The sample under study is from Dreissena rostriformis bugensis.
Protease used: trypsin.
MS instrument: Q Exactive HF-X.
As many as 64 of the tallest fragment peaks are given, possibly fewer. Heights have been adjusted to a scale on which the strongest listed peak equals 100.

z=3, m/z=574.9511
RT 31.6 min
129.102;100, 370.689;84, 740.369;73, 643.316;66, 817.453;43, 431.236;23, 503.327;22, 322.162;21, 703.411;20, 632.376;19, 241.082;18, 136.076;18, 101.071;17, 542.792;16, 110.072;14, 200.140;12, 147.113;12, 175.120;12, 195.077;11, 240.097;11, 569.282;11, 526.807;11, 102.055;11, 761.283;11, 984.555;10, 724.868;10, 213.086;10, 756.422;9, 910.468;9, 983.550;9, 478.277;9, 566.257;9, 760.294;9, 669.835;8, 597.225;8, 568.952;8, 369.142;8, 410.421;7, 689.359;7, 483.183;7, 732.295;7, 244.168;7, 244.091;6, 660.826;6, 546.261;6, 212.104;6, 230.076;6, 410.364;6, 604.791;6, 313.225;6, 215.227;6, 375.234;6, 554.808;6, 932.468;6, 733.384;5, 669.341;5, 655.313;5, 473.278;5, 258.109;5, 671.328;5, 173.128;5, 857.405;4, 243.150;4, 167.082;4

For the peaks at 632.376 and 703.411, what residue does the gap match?
The gap equals 71.035 and corresponds to alanine (A), which has a residue mass of 71.037.

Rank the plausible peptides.
1. QEQDNYKNAESLRK | 99%

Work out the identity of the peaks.
a1 = 101.071, E immonium = 102.055, y1-H2O = 129.102, Y immonium = 136.076, y1 = 147.113, y3-NH3^2 = 200.140, b2-H2O = 240.097, b2-NH3 = 241.082, b2 = 258.109, b3-NH3 = 369.142, y8^2 = 473.278, b4-H2O = 483.183, y4 = 503.327, y9^2 = 554.808, precursor-H2O^3 = 568.952, precursor-NH3^3 = 569.282, b5-H2O = 597.225, y5 = 632.376, y11-NH3^2 = 660.826, y11^2 = 669.341, y6 = 703.411, y12-NH3^2 = 724.868, y12^2 = 733.384, b6-H2O = 760.294, b6-NH3 = 761.283, y7 = 817.453

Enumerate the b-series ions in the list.
b2.

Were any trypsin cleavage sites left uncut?
missed=2; after K7 and R13.

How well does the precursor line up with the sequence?
The computed m/z is 574.9517; the error is therefore -1.0 ppm.

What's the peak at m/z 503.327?
Peak m/z 503.327 -> y4: the last 4 residues (SLRK), charge 1+.